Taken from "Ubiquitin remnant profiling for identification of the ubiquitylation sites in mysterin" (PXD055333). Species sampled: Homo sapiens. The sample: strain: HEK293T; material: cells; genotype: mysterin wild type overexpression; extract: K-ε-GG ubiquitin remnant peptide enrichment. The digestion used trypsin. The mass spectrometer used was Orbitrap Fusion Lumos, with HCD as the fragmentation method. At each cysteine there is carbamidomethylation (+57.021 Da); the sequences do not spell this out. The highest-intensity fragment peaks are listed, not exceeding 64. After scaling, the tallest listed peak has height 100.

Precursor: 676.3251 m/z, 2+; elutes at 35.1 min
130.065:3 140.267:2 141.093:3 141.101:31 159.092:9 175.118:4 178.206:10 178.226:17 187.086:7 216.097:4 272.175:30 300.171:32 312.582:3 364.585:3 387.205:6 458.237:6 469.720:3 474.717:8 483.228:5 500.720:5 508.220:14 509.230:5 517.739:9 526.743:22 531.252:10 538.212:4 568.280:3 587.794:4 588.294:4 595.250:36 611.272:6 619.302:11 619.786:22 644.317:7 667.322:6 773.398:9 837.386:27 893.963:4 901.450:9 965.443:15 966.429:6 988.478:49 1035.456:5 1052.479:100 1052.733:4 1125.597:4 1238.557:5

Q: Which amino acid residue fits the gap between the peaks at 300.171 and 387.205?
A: Between the peaks lies a gap of 87.034, matching serine (S), for which the residue mass is 87.032.

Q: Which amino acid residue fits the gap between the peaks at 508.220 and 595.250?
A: Spacing 87.030 -> serine (S), residue mass 87.032.

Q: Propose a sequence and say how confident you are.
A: IWSQK[GG]SGM[Oxidation]ER, 0.99

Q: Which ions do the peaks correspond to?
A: 159.092 imm(W), 175.118 y1, 216.097 int SQ, 272.175 a2, 300.171 b2, 387.205 b3, 458.237 int SQK[GG], 474.717 y7-NH3(2+), 483.228 y7(2+), 508.220 y4, 517.739 y8-H2O(2+), 526.743 y8(2+), 531.252 y5-CH4SO, 595.250 y5, 611.272 y9-NH3(2+), 619.786 y9(2+), 644.317 int WSQK[GG], 667.322 precursor-H2O(2+), 837.386 y6, 901.450 b7, 965.443 y7, 988.478 y8-CH4SO, 1035.456 y8-NH3, 1052.479 y8, 1238.557 y9

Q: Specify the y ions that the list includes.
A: y1, y4, y5, y6, y7, y8 and y9.

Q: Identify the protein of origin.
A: 4-trimethylaminobutyraldehyde dehydrogenase (ALDH9A1, P49189), residues 64 to 73.

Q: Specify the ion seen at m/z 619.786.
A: That's y9(2+) at m/z 619.786, in other words the last 9 residues (WSQKSGMER), charge 2+.

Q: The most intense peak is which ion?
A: m/z 1052.479 corresponds to y8, i.e. the last 8 residues (SQKSGMER), charge 1+.